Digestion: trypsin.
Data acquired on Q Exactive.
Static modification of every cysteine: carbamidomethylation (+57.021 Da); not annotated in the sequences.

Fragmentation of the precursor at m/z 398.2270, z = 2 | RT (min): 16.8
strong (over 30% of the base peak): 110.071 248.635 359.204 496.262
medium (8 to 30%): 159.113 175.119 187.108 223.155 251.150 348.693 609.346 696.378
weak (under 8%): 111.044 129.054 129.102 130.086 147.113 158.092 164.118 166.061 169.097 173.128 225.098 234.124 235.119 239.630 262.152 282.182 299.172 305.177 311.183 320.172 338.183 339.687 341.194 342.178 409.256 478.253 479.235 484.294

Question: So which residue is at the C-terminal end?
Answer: R, arginine.

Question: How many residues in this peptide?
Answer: Number of residues: 7.

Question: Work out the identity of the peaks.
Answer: 175.119 = y1; 262.152 = y2; 359.204 = y3; 496.262 = y4; 248.635 = y4^2+; 609.346 = y5; 305.177 = y5^2+; 696.378 = y6; 348.693 = y6^2+; 187.108 = b2; 158.092 = y1-17; 341.194 = y3-18; 342.178 = y3-17; 478.253 = y4-18; 479.235 = y4-17; 239.630 = y4-18^2+; 339.687 = y6-18^2+; 169.097 = b2-18; 282.182 = b3-18; 159.113 = a2; 223.155 = internal LH-28; 235.119 = internal HP; 251.150 = internal LH; 320.172 = internal SLH-18; 338.183 = internal SLH; 110.071 = immonium H

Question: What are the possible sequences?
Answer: VSLHPSR
Probability correct: 0.99

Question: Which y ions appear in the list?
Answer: y1, y2, y3, y4, y5 and y6.

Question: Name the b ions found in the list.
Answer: b2.

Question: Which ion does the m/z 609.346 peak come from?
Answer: The peak at m/z 609.346 is assigned to y5, which represents the last 5 residues (LHPSR), charge 1+.